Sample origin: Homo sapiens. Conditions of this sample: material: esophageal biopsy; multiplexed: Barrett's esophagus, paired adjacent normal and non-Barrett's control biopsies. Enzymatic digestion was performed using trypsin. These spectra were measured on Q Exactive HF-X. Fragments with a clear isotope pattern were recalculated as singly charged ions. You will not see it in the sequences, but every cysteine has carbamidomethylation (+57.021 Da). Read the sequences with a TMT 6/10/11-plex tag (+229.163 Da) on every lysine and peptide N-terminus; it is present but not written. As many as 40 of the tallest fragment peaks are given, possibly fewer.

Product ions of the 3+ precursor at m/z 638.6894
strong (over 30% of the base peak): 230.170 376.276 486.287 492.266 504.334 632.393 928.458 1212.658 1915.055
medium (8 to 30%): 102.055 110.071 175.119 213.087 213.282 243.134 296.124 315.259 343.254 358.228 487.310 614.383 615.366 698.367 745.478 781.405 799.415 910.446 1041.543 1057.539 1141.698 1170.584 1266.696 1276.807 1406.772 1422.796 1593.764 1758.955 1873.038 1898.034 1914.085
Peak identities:
175.119  y1 +R
1422.796  y12
492.266  b2 +FD
102.055  imm E
230.170  intact tag
Interpretation: FDPVRGEVPPRYPR 0.60